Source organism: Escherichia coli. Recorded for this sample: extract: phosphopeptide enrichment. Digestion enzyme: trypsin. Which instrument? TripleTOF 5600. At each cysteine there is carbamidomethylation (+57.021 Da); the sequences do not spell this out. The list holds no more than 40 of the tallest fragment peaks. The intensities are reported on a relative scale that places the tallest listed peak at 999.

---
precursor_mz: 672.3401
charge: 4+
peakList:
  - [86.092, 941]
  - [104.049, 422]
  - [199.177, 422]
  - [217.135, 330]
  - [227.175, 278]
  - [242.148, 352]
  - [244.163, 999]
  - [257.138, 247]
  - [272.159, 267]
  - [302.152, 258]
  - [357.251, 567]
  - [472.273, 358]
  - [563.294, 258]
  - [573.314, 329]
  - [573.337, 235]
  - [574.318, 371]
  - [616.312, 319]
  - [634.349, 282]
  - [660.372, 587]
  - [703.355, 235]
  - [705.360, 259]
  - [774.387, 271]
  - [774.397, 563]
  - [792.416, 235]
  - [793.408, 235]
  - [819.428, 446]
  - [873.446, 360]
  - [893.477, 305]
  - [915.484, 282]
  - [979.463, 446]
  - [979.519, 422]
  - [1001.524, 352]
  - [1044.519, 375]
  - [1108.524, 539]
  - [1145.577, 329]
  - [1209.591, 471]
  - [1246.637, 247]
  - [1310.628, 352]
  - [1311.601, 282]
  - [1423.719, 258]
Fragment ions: 242.15 -> int AGL; 244.16 -> y2+; 272.16 -> b3+; 302.15 -> int GLM; 357.25 -> y3+; 472.27 -> y4+; 573.31 -> y5+; 616.31 -> b6-H2O+; 705.36 -> b7+; 774.39 -> b8-H2O+; 819.43 -> y7+; 873.45 -> b9-H2O+; 979.46 -> y8+; 1001.52 -> b11-H2O+; 1246.64 -> b13-NH3+
Rank 1: SALQYAASVAGLMITTECM[Oxidation]VTDLPK
Assignment confidence: 90%
Modifications: oxidation on M19; Calculated mass: 2685.3064 Da; Precursor error: +9.3 ppm; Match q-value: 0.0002; Source protein: Chaperonin GroEL (groEL, P0A6F7); Location: 502-526; Species: Escherichia coli; Order taken from the database: S1-L3, Q4-A7, S8-E17, M19-V20, P24-K25